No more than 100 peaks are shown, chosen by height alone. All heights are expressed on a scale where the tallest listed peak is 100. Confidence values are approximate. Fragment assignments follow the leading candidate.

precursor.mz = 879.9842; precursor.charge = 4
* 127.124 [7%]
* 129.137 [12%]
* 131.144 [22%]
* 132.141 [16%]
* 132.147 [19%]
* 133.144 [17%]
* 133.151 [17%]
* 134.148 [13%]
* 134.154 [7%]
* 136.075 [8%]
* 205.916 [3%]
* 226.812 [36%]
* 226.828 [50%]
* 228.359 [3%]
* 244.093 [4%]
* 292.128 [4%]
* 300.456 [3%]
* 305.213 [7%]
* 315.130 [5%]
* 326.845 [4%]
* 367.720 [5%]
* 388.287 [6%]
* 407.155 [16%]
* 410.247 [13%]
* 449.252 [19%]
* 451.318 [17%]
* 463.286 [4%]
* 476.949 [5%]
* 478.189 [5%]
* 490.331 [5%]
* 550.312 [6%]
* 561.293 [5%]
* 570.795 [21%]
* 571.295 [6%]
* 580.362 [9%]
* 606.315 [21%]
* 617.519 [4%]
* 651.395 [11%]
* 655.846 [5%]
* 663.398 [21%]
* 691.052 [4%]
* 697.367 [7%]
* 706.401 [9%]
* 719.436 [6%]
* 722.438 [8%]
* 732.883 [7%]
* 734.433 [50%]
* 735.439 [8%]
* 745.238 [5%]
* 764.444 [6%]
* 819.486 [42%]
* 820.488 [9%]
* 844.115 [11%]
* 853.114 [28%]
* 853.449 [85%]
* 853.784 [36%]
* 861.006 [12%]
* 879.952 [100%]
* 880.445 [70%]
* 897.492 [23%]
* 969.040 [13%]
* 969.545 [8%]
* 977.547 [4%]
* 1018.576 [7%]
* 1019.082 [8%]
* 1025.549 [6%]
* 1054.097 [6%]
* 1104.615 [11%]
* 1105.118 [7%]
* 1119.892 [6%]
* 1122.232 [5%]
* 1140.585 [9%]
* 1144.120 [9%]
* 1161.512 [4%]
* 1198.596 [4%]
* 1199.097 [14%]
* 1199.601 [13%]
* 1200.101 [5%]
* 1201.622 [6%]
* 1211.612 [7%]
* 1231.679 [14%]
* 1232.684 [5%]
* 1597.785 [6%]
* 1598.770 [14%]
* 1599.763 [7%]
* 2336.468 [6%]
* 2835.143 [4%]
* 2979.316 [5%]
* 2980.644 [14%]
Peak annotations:
y_1 +K(tmtpro)	451.32
y_2 +E	580.36
y_3 +A	651.40
y_4 +A	722.44
y_5 +P	819.49
y_5^2+	410.25
y_9	1231.68
y_11^2+ +GK(tmtpro)	861.01
y_13^2+ +SE	969.04
y_14^2+ +V	1018.58
y_15^2+ +A	1054.10
y_16^2+ +T	1104.62
b_2 +(tmtpro)-SA	463.29
b_3 +S	550.31
b_4 +L	663.40
b_5 +A	734.43
b_6 +Y	897.49
b_7 +Q	1025.55
int SEGK(tmtpro)	706.40
imm. Y	136.08
intact tag	305.21
reporter	127.12
reporter	129.14
reporter	131.14
reporter	132.14
reporter	132.15
reporter	133.14
reporter	133.15
reporter	134.15
reporter	134.15
b_5 isotope	735.44
y_5 isotope	820.49
y_13^2+ isotope	969.55
y_14^2+ isotope	1019.08
y_16^2+ isotope	1105.12
y_9 isotope	1232.68
Plausible peptides:
#1 (tmtpro)-SASLAYQNAVTAVSEGK(tmtpro)PDSIPAAEK(tmtpro), probability 90%
Precursor error: -6.1 ppm
Explained intensity: 39%
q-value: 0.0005
Neutral mass: 3515.908 Da

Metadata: Proteolytic enzyme: trypsin. Analysis was carried out on Orbitrap Fusion Lumos.